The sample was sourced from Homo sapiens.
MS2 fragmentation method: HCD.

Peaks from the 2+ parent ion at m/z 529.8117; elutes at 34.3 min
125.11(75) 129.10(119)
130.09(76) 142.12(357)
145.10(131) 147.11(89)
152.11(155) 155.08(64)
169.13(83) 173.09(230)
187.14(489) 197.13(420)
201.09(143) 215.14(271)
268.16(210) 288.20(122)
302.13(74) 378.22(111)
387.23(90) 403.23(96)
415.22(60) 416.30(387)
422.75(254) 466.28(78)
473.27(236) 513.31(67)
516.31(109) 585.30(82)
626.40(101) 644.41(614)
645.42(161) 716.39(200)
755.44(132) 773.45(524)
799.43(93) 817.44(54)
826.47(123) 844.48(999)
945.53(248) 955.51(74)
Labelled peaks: y1 (147.11), y3 (416.30), y5 (644.41), y6 (773.45), y6^2+ (387.23), y7 (844.48), y7^2+ (422.75), y8 (945.53), y8^2+ (473.27), b2 (215.14), b4 (415.22), b7 (799.43), y1-18 (129.10), y1-17 (130.09), y4-18 (513.31), y5-18 (626.40), y6-18 (755.44), y6-18^2+ (378.22), y7-18 (826.47), b2-18 (197.13), b3-18 (268.16), a2 (187.14), TA-28 internal (145.10), TA-18 internal (155.08), TA internal (173.09), AE internal (201.09), TAE internal (302.13)
Putative IDs:
* LTAEIDRLK 0.99
Calculated monoisotopic mass: 1057.6132 Da
Error: -4.1 ppm
Organism: Homo sapiens
Residues the ladder does not order: I5-D6